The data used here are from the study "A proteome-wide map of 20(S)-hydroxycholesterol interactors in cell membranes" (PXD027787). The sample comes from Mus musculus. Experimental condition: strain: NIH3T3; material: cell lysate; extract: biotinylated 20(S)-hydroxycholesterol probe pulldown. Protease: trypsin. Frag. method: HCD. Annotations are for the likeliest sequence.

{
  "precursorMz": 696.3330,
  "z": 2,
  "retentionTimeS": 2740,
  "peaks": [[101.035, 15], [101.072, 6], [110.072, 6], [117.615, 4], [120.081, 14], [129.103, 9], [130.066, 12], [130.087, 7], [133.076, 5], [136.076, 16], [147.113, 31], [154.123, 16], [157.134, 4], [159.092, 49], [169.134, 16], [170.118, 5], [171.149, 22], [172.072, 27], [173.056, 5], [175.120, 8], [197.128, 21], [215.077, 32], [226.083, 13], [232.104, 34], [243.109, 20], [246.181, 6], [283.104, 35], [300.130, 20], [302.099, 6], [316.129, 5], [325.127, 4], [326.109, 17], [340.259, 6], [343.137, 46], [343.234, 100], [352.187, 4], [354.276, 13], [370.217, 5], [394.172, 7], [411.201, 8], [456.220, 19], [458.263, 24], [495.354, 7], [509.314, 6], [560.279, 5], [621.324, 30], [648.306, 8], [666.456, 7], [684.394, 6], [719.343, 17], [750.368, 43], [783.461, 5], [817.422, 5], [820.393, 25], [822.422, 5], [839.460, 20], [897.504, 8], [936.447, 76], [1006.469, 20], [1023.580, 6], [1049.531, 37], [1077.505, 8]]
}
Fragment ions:
y1 +K	147.113
y2 +V	246.181
y3 +P	343.234
y4 +D	458.263
y5 +Y	621.324
y6 +E	750.368
y7 +W	936.447
y8 +L	1049.531
b1 +(carb)-G	101.035
b2 +N	215.077
b3 +Q	343.137
b4 +L	456.220
y1-H2O	129.103
y1-NH3	130.087
b3-H2O	325.127
b3-NH3	326.109
PV-CO internal	169.134
PV internal	197.128
NQ internal	243.109
WE internal	316.129
immonium Q	101.072
immonium Y	136.076
immonium W	159.092
Proposed peptide: (carb)-GNQLWEYDPVK [80%]
Measured neutral mass: 1390.651 Da